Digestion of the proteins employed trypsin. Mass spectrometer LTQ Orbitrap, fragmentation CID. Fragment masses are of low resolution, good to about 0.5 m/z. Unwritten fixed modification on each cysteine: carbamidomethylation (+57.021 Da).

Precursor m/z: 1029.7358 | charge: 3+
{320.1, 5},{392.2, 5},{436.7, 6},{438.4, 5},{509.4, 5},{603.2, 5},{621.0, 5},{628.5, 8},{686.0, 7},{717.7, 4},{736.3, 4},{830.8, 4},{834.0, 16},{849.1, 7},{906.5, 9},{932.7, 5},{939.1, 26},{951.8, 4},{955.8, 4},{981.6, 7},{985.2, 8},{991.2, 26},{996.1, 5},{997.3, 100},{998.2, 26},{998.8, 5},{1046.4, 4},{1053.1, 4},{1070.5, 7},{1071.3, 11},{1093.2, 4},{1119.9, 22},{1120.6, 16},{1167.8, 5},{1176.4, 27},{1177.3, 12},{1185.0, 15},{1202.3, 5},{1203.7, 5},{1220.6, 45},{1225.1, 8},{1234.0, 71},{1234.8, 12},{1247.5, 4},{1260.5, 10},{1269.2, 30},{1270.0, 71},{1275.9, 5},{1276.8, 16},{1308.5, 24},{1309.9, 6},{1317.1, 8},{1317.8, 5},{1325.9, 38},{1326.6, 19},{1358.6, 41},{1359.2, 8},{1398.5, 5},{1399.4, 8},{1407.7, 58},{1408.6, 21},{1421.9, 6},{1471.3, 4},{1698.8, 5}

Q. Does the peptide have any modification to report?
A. Yes, it bears phosphorylation on T9 and phosphorylation on S12.

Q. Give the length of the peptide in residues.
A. 25 residues long.

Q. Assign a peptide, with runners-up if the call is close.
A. SWYIADIFT(ph)DES(ph)EDEKDDCVAGSFK (prob. 85%); SWYIADIFT(ph)DESEDEKDDCVAGS(ph)FK (prob. 10%)
Too few site-determining ions to place the modification firmly.

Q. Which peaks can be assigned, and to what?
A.
prec-H3PO4+++: 997.3
y20++: 1234.0
y23++: 1407.7
y21-H3PO4++: 1220.6
y23-H3PO4++: 1358.6
y22++ or b21++: 1325.9
y21++: 1269.2
y19++: 1176.4
y23+++: 939.1
y18++: 1119.9
b21-H3PO4++: 1276.8
y14++: 834.0
y20-H3PO4++: 1185.0
y18-H3PO4++: 1071.3
y21-H2O++: 1260.5
y11++: 628.5
y20-H2O++: 1225.1
y12++: 686.0
b24-H3PO4++: 1421.9
y5+: 509.4
b5-H2O+: 603.2
y4+: 438.4
b24++: 1471.3
b6+: 736.3
y16++: 955.8
y17++: 1046.4